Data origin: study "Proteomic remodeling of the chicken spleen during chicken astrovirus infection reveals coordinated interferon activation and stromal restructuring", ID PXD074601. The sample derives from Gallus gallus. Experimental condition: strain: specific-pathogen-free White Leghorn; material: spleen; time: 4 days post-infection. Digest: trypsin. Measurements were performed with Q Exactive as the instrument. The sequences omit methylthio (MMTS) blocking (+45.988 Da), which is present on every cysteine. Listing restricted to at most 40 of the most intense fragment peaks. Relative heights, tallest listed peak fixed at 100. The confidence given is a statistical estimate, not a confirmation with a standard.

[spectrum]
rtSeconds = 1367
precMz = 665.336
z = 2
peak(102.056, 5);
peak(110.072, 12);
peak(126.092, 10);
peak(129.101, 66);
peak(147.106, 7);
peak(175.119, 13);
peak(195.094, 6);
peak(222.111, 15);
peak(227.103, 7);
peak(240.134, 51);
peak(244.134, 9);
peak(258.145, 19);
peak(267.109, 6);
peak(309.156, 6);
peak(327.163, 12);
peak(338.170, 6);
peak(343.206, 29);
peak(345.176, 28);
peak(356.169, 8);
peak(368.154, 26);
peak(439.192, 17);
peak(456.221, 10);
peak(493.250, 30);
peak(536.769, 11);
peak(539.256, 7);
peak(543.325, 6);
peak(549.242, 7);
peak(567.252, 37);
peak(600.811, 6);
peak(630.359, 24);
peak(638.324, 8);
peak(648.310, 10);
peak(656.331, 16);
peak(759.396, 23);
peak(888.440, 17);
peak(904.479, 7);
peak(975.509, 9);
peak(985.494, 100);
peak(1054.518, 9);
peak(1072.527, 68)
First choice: EKSPEESTVPAR
Posterior probability: 99%
Competing matches: nothing close
PTMs: none; Calculated monoisotopic mass: 1328.6572 Da; Share of listed intensity explained: 62%; Measured neutral mass: 1328.657 Da; Order not shown by the fragments: T8-V9, P10-A11
Fragment matches: 102.056 [a1]; 175.119 [y1]; 227.103 [PE internal]; 240.134 [b2-H2O]; 258.145 [b2]; 327.163 [b3-H2O]; 343.206 [y3]; 345.176 [b3]; 493.250 [y9^2]; 536.769 [y10^2]; 543.325 [y5]; 600.811 [y11^2]; 630.359 [y6]; 656.331 [precursor-H2O^2]; 759.396 [y7]; 888.440 [y8]; 985.494 [y9]; 1054.518 [y10-H2O]; 1072.527 [y10]